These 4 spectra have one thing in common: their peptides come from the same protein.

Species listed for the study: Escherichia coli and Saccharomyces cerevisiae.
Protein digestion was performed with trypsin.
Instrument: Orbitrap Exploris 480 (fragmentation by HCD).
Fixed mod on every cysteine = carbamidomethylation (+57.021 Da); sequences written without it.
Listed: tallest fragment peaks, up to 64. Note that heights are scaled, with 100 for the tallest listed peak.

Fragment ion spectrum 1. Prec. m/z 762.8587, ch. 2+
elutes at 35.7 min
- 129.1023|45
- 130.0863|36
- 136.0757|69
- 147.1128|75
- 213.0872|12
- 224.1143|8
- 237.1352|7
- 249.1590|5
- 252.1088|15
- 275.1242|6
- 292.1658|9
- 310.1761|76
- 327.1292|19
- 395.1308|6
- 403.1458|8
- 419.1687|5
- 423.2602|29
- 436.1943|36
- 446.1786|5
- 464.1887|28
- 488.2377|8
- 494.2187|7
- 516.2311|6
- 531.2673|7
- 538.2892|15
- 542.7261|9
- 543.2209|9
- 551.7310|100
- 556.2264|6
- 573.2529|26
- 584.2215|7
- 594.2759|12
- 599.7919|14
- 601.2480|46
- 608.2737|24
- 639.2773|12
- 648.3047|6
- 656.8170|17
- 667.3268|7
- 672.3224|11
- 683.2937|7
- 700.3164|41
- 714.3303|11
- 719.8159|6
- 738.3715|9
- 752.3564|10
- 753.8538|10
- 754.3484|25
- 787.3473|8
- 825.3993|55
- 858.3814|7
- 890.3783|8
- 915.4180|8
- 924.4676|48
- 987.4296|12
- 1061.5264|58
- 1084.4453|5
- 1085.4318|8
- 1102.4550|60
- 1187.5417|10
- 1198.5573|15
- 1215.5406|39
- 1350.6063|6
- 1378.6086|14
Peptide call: PDNHHVSAEDLYK
How sure: 0.99
Could also be: n/a
Ion assignments: 129.1023 [y1-H2O], 130.0863 [y1-NH3], 136.0757 [imm Y], 147.1128 [y1], 213.0872 [b2], 224.1143 [NH-CO internal], 237.1352 [HV internal], 252.1088 [NH internal], 275.1242 [HH internal], 292.1658 [y2-H2O], 310.1761 [y2], 327.1292 [b3], 403.1458 [SAED internal], 423.2602 [y3], 436.1943 [a4], 446.1786 [b4-H2O], 464.1887 [b4], 488.2377 [NHHV internal], 494.2187 [b9^2], 531.2673 [y9^2], 538.2892 [y4], 542.7261 [b10-H2O^2], 543.2209 [b10-NH3^2], 551.7310 [b10^2], 573.2529 [a5], 584.2215 [b5-NH3], 599.7919 [y10^2], 601.2480 [b5], 608.2737 [b11^2], 648.3047 [y11-NH3^2], 656.8170 [y11^2], 667.3268 [y5], 672.3224 [a6], 683.2937 [b6-NH3], 700.3164 [b6], 714.3303 [y12^2], 738.3715 [y6], 753.8538 [precursor-H2O^2], 754.3484 [precursor-NH3^2], 787.3473 [b7], 825.3993 [y7], 858.3814 [b8], 924.4676 [y8], 987.4296 [b9], 1061.5264 [y9], 1084.4453 [b10-H2O], 1085.4318 [b10-NH3], 1102.4550 [b10], 1187.5417 [a11], 1215.5406 [b11], 1350.6063 [a12], 1378.6086 [b12]

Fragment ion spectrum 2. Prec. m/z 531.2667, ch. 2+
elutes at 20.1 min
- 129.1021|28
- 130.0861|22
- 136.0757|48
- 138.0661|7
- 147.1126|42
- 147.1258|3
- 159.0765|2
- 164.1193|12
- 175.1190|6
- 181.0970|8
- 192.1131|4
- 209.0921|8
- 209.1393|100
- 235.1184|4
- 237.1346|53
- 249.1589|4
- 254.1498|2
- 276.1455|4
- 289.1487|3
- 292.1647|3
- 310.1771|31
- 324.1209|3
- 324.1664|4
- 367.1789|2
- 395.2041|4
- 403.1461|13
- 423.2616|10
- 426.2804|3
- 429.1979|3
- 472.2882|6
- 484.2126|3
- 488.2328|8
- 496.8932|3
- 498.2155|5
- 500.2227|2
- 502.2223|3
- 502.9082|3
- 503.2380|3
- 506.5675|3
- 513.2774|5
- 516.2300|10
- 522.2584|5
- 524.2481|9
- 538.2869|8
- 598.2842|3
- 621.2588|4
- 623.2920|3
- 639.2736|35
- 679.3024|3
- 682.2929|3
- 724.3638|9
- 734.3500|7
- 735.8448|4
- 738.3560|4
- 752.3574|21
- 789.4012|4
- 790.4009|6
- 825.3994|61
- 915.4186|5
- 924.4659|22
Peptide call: HVSAEDLYK
How sure: 0.99
Could also be: n/a
Ion assignments: 129.1021 [y1-H2O], 130.0861 [y1-NH3], 136.0757 [imm Y], 147.1126 [y1], 159.0765 [SA internal], 209.1393 [a2], 237.1346 [b2], 292.1647 [y2-H2O], 310.1771 [y2], 324.1664 [b3], 395.2041 [b4], 403.1461 [SAED internal], 423.2616 [y3], 429.1979 [AEDL internal], 522.2584 [precursor-H2O^2], 524.2481 [b5], 538.2869 [y4], 621.2588 [b6-H2O], 639.2736 [b6], 724.3638 [a7], 734.3500 [b7-H2O], 752.3574 [b7], 825.3994 [y7], 915.4186 [b8], 924.4659 [y8]

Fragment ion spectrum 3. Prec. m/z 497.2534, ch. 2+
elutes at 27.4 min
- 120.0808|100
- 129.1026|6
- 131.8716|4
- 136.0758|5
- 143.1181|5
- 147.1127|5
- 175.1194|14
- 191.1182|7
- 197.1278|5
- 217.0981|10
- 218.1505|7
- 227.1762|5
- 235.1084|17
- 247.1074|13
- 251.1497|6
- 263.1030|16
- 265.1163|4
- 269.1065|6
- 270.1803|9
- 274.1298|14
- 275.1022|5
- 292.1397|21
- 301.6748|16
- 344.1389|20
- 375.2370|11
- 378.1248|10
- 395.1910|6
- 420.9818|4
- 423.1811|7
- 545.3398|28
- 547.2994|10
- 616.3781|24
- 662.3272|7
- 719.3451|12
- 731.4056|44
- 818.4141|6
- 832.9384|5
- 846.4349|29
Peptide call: FDDAGIVTR
How sure: 0.99
Could also be: n/a
Ion assignments: 120.0808 [imm F], 175.1194 [y1], 235.1084 [a2], 263.1030 [b2], 270.1803 [GIV internal], 375.2370 [y3], 378.1248 [b3], 545.3398 [y5], 616.3781 [y6], 731.4056 [y7], 846.4349 [y8]

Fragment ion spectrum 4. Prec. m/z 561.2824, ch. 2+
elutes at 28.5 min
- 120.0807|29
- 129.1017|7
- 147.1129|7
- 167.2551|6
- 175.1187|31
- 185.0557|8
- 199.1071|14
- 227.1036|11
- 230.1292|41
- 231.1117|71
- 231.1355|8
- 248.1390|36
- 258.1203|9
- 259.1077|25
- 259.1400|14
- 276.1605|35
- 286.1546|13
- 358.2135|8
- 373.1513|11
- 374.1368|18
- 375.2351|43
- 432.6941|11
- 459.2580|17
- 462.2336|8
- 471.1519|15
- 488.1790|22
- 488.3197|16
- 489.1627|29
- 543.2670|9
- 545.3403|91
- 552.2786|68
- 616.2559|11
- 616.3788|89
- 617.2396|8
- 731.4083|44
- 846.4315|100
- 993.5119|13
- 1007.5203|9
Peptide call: QFDDAGIVTR
How sure: 0.99
Could also be: n/a
Ion assignments: 120.0807 [imm F], 175.1187 [y1], 248.1390 [a2], 259.1077 [b2-NH3], 259.1400 [y2-NH3], 373.1513 [b3-H2O], 374.1368 [b3-NH3], 375.2351 [y3], 488.1790 [b4-H2O], 488.3197 [y4], 489.1627 [b4-NH3], 545.3403 [y5], 552.2786 [precursor-H2O^2], 616.3788 [y6], 731.4083 [y7], 846.4315 [y8]

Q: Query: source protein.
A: Ferric uptake regulation protein (fur, P0A9B1, Escherichia coli).

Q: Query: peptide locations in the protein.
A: PDNHHVSAEDLYK (29-41), HVSAEDLYK (33-41), QFDDAGIVTR (61-70), FDDAGIVTR (62-70).

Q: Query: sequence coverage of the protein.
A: The protein has 148 residues and they cover 23 of them (16%).